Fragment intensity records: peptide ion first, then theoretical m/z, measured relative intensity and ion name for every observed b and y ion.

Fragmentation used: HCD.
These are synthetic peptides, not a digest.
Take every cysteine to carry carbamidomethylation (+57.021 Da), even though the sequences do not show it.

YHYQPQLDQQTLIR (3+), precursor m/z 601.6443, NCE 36
175.119; 39 [y1]
251.671; 1 [y4^2]
288.203; 21 [y2]
296.629; 3 [b4^2]
301.130; 92 [b2]
345.156; 11 [b5^2]
401.287; 21 [y3]
409.185; 6 [b6^2]
464.193; 62 [b3]
465.727; 1 [b7^2]
502.335; 56 [y4]
592.251; 100 [b4]
606.341; 2 [y10^2]
630.393; 45 [y5]
689.304; 8 [b5]
758.452; 54 [y6]
817.363; 21 [b6]
873.479; 57 [y7]
930.447; 4 [b7]
986.563; 31 [y8]
1045.474; 3 [b8]
1114.621; 2 [y9]
1173.532; 1 [b9]
1211.674; 1 [y10]

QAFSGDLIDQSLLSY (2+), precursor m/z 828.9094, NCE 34
182.081; 70 [y1]
200.103; 18 [b2]
269.113; 100 [y2]
347.171; 18 [b3]
382.197; 8 [y3]
434.203; 6 [b4]
606.252; 12 [b6]
719.336; 35 [b7]
825.399; 2 [y7]
832.420; 26 [b8]
947.447; 15 [b9]
1075.505; 5 [b10]
1162.537; 9 [b11]
1275.622; 4 [b12]

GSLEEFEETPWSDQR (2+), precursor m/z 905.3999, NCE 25
175.119; 3 [y1]
258.145; 3 [b3]
303.178; 12 [y2]
387.187; 8 [b4]
418.204; 7 [y3]
505.237; 13 [y4]
516.230; 12 [b5]
663.298; 11 [b6]
691.316; 3 [y5]
776.831; 3 [y12^2]
788.369; 100 [y6]
792.341; 11 [b7]
833.373; 3 [y13^2]
889.416; 45 [y7]
921.384; 13 [b8]
1018.459; 30 [y8]
1022.431; 24 [b9]
1119.484; 1 [b10]
1147.501; 29 [y9]
1294.570; 25 [y10]
1305.563; 3 [b11]
1392.595; 1 [b12]
1423.612; 10 [y11]
1507.622; 1 [b13]
1552.655; 2 [y12]

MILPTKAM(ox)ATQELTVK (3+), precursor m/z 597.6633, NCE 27
147.113; 8 [y1]
245.132; 37 [b2]
246.181; 3 [y2]
347.229; 2 [y3]
358.216; 5 [b3]
460.313; 1 [y4]
618.337; 7 [y11^2]
668.861; 6 [y12^2]
717.387; 100 [y13^2]
773.929; 69 [y14^2]
818.462; 2 [y7]
822.939; 1 [b15^2]
830.471; 8 [y15^2]
889.499; 2 [y8]
1036.534; 2 [y9]
1107.571; 4 [y10]
1235.666; 1 [y11]

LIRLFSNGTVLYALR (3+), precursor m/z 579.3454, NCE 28
175.119; 5 [y1]
227.175; 4 [b2]
261.655; 3 [y4^2]
288.203; 5 [y2]
318.197; 7 [y5^2]
359.240; 22 [y3]
365.734; 1 [b6^2]
367.732; 3 [y6^2]
383.277; 2 [b3]
422.756; 2 [b7^2]
451.266; 6 [b8^2]
496.361; 1 [b4]
501.790; 9 [b9^2]
522.303; 88 [y4]
551.324; 3 [b10^2]
607.866; 1 [b11^2]
635.388; 100 [y5]
643.429; 8 [b5]
730.461; 5 [b6]
734.456; 40 [y6]
755.430; 5 [y13^2]
835.504; 5 [y7]
844.504; 8 [b7]
892.525; 5 [y8]
901.525; 11 [b8]
1002.573; 20 [b9]
1006.568; 1 [y9]
1101.641; 16 [b10]
1214.726; 2 [b11]